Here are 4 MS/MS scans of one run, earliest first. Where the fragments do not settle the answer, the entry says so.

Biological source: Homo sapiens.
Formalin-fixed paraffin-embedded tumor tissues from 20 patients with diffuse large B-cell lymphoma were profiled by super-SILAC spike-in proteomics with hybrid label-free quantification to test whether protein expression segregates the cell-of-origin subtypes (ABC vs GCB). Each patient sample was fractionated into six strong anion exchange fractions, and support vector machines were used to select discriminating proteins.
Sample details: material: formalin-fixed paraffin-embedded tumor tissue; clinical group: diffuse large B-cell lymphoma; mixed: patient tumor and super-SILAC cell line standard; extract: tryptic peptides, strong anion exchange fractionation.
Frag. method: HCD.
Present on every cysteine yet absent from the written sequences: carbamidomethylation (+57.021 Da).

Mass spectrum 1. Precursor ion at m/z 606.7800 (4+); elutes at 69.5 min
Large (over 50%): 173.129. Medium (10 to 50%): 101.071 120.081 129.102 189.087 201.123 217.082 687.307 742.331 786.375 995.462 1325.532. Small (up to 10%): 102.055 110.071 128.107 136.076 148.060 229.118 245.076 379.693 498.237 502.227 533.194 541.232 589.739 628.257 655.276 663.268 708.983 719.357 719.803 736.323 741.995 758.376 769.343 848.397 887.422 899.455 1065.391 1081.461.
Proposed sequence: TVETRDGQVIN[+0.9840]ETSQHHDDLE, 90%
Explained intensity: 65%
Protein: Vimentin (VIM, P08670)
Position in protein: 446-466
Taxon: Homo sapiens
Order not shown by the fragments: T1-V2, E3-Q8, N11-E12, T13-H16, H17-L20
Matched peaks:
m/z 173.129: a2
m/z 201.123: b2
m/z 217.082: internal N[+0.9840]E-CO
m/z 1325.532: y11
m/z 189.087: internal TS
m/z 742.331: b7-NH3
m/z 101.071: imm Q
m/z 148.060: y1
m/z 102.055: imm E
m/z 663.268: y11(2+)
m/z 110.071: imm H
m/z 741.995: y19(3+)
m/z 1081.461: y9
m/z 887.422: b8
m/z 541.232: y9(2+)
m/z 502.227: internal ETRD
m/z 229.118: internal VE
m/z 719.803: y12(2+)
m/z 769.343: y13(2+)
m/z 628.257: y5
m/z 245.076: internal N[+0.9840]E

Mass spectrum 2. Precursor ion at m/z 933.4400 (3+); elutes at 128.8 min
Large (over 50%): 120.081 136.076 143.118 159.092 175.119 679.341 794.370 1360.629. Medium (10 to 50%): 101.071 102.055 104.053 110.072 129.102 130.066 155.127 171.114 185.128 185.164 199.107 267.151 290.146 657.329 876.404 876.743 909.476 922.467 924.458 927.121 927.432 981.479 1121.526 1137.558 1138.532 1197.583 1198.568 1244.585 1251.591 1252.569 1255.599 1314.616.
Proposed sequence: AVTELGRPDEEYWNSQKDFLEDR as its M+1 isotope, 65% / AVTELGRPDEEYWN[+0.9840]SQKDFLEDR, 20% / AVTELGRPDEEYWNSQ[+0.9840]KDFLEDR, 5%
Matched peaks (first sequence):
m/z 136.076: imm Y
m/z 159.092: imm W
m/z 175.119: y1
m/z 120.081: imm F
m/z 1360.629: b12
m/z 143.118: a2
m/z 679.341: y5
m/z 794.370: y6
m/z 927.432: parent-NH3(3+)
m/z 1251.591: y10
m/z 1137.558: y9
m/z 876.743: y21(3+)+i
m/z 290.146: y2
m/z 102.055: imm E
m/z 876.404: y21(3+)
m/z 101.071: imm Q
m/z 171.114: b2
m/z 1197.583: b11
m/z 922.467: y7

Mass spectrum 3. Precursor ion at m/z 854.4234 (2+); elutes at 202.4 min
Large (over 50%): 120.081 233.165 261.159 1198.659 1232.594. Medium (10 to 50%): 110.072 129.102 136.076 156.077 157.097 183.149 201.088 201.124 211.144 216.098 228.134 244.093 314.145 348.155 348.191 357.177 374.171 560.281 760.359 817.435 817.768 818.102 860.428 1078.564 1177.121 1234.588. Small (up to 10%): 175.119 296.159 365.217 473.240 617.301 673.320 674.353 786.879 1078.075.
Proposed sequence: FLSQPFQ[+0.9840]VAEVFTGH, 99%
Explained intensity: 44%
Protein: ATP synthase F(1) complex subunit beta, mitochondrial (ATP5F1B, P06576)
Position in protein: 463-477
Taxon: Homo sapiens
Order not shown by the fragments: F1-L2, P5-V8, A9-E10, V11-F12, T13-G14
Matched peaks:
m/z 120.081: imm F
m/z 233.165: a2
m/z 261.159: b2
m/z 1232.594: y11
m/z 156.077: y1
m/z 560.281: y5
m/z 760.359: y7
m/z 374.171: internal PFQ[+0.9840]
m/z 110.072: imm H
m/z 314.145: y3
m/z 348.191: b3
m/z 673.320: internal PFQ[+0.9840]VAE
m/z 473.240: internal PFQ[+0.9840]V

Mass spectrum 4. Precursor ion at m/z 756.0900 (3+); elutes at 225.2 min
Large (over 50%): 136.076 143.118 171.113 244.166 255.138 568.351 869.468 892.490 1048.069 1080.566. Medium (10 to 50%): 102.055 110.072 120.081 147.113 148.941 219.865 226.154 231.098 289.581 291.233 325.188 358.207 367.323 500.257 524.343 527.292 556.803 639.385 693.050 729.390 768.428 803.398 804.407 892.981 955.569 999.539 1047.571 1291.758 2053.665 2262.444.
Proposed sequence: [+43.0058]-LRVAPEEHPVLLTEAPLNPK, 90%
Explained intensity: 36%
Order not shown by the fragments: L1-A4, P5-H8, P9-L12, P16-L17
Matched peaks:
m/z 568.351: y5
m/z 244.166: y2
m/z 869.468: y8
m/z 892.490: y16(2+)
m/z 768.428: y7
m/z 639.385: y6
m/z 102.055: imm E
m/z 1291.758: y12
m/z 358.207: y3
m/z 325.188: internal PLN
m/z 147.113: y1
m/z 110.072: imm H
m/z 524.343: internal PVLLT
m/z 226.154: y2-H2O